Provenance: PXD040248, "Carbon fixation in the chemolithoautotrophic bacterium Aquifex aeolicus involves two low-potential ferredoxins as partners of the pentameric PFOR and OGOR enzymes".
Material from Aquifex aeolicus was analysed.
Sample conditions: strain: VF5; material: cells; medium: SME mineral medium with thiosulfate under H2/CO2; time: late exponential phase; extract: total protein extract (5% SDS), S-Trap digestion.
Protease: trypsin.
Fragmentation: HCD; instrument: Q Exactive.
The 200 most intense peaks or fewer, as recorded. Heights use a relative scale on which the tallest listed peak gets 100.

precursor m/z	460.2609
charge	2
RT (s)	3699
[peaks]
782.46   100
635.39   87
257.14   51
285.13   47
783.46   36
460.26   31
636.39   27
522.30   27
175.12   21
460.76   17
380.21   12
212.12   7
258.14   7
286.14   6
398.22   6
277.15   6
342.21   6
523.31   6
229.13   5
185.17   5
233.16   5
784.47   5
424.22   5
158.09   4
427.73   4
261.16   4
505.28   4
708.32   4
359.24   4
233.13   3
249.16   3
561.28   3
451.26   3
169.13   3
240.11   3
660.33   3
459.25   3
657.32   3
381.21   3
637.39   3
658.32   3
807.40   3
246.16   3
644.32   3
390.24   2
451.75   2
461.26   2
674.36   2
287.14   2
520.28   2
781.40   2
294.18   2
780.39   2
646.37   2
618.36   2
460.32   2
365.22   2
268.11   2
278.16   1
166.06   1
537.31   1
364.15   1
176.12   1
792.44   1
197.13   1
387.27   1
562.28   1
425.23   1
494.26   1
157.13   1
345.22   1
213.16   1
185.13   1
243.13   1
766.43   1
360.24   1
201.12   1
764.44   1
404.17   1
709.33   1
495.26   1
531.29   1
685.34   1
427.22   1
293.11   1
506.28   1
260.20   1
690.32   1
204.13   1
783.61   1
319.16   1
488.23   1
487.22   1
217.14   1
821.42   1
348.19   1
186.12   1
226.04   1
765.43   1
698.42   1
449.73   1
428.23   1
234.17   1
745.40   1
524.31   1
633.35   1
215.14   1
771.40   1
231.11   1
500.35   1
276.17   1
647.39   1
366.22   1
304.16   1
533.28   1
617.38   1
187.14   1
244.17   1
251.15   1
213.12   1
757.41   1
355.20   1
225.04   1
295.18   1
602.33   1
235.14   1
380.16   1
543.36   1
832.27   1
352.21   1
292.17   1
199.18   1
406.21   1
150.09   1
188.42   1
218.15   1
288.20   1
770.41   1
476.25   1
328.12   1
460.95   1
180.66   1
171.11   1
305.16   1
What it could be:
#1 HFIYLAR | confident, 99%
Formula: C45H66N12O9; Theoretical neutral mass: 918.5076 Da; Share of listed intensity explained: 82%; Cleavages seen: 6 of 6; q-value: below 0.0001; Stretches of unproven order: none
Fragment annotation: 157.13 = internal LA-CO; 158.09 = y1-NH3; 175.12 = y1; 176.12 = y1 iso1; 185.13 = internal LA; 229.13 = y2-NH3; 233.16 = internal FI-CO; 234.17 = internal FI-CO iso1; 246.16 = y2; 249.16 = internal IY-CO; 257.14 = a2; 258.14 = a2 iso1; 261.16 = internal FI; 277.15 = internal IY; 278.16 = internal IY iso1; 285.13 = b2; 286.14 = b2 iso1; 287.14 = b2 iso2; 342.21 = y3-NH3; 348.19 = internal YLA; 359.24 = y3; 360.24 = y3 iso1; 380.21 = b3-H2O; 381.21 = b3-H2O iso1; 390.24 = internal IYL; 398.22 = b3; 424.22 = internal FIY; 425.23 = internal FIY iso1; 451.26 = p-H2O 2+; 460.26 = p 2+; 460.76 = p 2+ iso1; 461.26 = p 2+ iso2; 505.28 = y4-NH3; 506.28 = y4-NH3 iso1; 522.30 = y4; 523.31 = y4 iso1; 537.31 = internal FIYL; 561.28 = b4; 562.28 = b4 iso1; 618.36 = y5-NH3; 635.39 = y5; 636.39 = y5 iso1; 637.39 = y5 iso2; 646.37 = a5; 674.36 = b5; 745.40 = b6; 765.43 = y6-NH3; 782.46 = y6; 783.46 = y6 iso1; 784.47 = y6 iso2